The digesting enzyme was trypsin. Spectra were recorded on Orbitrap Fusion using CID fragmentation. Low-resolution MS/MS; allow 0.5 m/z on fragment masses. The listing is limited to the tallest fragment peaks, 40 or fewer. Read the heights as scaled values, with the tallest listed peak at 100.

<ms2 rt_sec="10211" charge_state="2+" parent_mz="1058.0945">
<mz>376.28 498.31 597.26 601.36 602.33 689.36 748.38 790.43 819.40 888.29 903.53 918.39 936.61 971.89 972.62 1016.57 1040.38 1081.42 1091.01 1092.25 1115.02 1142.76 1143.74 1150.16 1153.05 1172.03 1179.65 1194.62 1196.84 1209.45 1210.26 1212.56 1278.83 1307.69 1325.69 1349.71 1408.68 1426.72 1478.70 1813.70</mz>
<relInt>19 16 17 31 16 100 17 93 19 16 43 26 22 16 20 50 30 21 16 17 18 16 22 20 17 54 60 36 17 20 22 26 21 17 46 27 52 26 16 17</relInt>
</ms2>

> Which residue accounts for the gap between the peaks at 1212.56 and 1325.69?
The observed gap, 113.13, agrees with the residue mass of leucine or isoleucine (L/I), 113.08.

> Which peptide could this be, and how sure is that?
EPLPSLEAVYLITPSEK(tmt) 0.99

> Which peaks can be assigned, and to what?
| m/z | ion |
|---|---|
| 376.28 | y1 |
| 689.36 | y4 |
| 790.43 | y5 |
| 903.53 | y6 |
| 1016.57 | y7 |
| 1179.65 | y8 |
| 1278.83 | y9 |
| 1349.71 | y10 |
| 1478.70 | y11 |
| 1212.56 | b11 |
| 1325.69 | b12 |
| 1426.72 | b13 |
| 748.38 | b7-H2O |
| 819.40 | b8-H2O |
| 918.39 | b9-H2O |
| 1194.62 | b11-H2O |
| 1307.69 | b12-H2O |
| 1408.68 | b13-H2O |

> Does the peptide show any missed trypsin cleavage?
No missed sites.

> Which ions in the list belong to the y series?
y1, y4, y5, y6, y7, y8, y9, y10 and y11.

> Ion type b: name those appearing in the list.
b11, b12 and b13.

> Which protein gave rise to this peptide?
Syntaxin-binding protein 1 (STXBP1, P61764), residues 66 to 82.